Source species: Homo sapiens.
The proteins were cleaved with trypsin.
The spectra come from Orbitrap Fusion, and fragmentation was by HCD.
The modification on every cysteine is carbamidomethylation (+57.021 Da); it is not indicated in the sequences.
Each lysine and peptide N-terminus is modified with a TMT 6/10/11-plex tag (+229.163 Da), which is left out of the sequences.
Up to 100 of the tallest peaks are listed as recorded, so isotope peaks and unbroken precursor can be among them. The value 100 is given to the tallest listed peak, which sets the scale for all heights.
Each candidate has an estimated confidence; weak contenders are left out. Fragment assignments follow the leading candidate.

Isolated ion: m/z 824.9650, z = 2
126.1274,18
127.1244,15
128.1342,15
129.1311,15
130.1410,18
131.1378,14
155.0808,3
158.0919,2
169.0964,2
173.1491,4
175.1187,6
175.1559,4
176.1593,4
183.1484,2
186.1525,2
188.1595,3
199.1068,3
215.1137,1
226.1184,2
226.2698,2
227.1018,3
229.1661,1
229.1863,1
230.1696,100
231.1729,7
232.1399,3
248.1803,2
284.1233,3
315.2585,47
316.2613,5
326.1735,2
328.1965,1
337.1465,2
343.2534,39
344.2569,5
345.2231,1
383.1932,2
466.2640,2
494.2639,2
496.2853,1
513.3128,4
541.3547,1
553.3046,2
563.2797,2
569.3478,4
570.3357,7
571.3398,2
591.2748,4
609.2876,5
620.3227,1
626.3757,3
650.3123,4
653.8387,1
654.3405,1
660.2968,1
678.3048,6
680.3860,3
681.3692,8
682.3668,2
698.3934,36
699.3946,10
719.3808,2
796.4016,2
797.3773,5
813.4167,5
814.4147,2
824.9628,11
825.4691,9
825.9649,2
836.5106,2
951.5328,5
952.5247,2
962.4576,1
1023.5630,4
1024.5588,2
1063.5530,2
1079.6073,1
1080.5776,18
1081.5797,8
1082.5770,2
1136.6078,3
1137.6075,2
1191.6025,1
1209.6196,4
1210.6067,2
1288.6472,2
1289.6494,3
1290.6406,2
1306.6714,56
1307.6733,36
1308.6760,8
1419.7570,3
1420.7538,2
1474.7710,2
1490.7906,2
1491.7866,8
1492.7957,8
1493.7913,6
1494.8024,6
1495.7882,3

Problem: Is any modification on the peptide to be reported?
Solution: None.

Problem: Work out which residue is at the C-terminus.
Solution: Arginine (R)

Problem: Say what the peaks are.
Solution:
m/z 175.12: y1 +R
m/z 232.14: y2 +G
m/z 345.22: y3 +I
m/z 513.31: y5 +PA
m/z 570.34: y6 +G
m/z 698.39: y7 +Q
m/z 813.42: y8 +D
m/z 1023.56: y10 +PI
m/z 1080.58: y11 +G
m/z 1209.62: y12 +E
m/z 1306.67: y13 +P
m/z 653.84: y13^2
m/z 343.25: b1 +I
m/z 569.35: b3 +PE
m/z 626.38: b4 +G
m/z 836.51: b6 +PI
m/z 951.53: b7 +D
m/z 1136.61: b9 +QG
m/z 158.09: y1-NH3
m/z 215.11: y2-NH3
m/z 328.20: y3-NH3
m/z 496.29: y5-NH3
m/z 553.30: y6-NH3
m/z 681.37: y7-NH3
m/z 1063.55: y11-NH3
m/z 1191.60: y12-H2O
m/z 1289.65: y13-NH3
m/z 315.26: a1
m/z 541.35: a3
m/z 824.96: precursor^2
m/z 155.08: int. GP
m/z 169.10: int. PA
m/z 199.11: int. PE-CO
m/z 226.12: int. GPA
m/z 227.10: int. PE
m/z 284.12: int. PEG
m/z 383.19: int. GPID
m/z 609.29: int. PEGPID
m/z 230.17: tag ion
m/z 126.13: tag reporter
m/z 127.12: tag reporter
m/z 128.13: tag reporter
m/z 129.13: tag reporter
m/z 130.14: tag reporter
m/z 131.14: tag reporter
m/z 231.17: tag ion iso1
m/z 316.26: a1 iso1
m/z 344.26: b1 iso1
m/z 571.34: y6 iso1
m/z 654.34: y13^2 iso1
m/z 682.37: y7-NH3 iso1
m/z 699.39: y7 iso1
m/z 814.41: y8 iso1
m/z 825.47: precursor^2 iso1
m/z 825.96: precursor^2 iso2
m/z 1024.56: y10 iso1
m/z 1081.58: y11 iso1
m/z 1082.58: y11 iso2
m/z 1137.61: b9 iso1
m/z 1307.67: y13 iso1
m/z 1308.68: y13 iso2

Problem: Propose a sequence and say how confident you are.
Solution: IPEGPIDQGPAIGR
Confidence: very high

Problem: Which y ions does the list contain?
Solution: y1, y2, y3, y5, y6, y7, y8, y10, y11, y12 and y13.